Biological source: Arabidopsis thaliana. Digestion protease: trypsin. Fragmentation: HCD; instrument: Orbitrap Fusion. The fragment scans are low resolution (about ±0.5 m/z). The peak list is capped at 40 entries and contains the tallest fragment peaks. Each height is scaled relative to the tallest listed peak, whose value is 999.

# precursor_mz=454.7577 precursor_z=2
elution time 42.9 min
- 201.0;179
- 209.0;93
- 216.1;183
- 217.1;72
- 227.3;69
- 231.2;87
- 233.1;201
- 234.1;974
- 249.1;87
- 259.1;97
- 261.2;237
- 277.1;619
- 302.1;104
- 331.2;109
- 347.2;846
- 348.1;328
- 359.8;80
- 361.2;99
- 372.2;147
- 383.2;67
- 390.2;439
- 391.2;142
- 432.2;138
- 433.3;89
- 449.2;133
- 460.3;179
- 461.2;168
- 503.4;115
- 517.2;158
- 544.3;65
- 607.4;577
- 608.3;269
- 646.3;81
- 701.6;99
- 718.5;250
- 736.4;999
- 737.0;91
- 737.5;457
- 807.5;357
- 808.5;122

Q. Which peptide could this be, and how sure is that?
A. TAEFIISK, 0.99

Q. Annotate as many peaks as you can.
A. 234.1 (y2), 347.2 (y3), 460.3 (y4), 607.4 (y5), 736.4 (y6), 807.5 (y7), 302.1 (b3), 449.2 (b4), 216.1 (y2-H2O), 359.8 (y6-H2O++), 544.3 (b5-H2O), 608.3 (y5 isotope), 808.5 (y7 isotope)

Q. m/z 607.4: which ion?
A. m/z 607.4 is labelled y5, which refers to the last 5 residues (FIISK), charge 1+.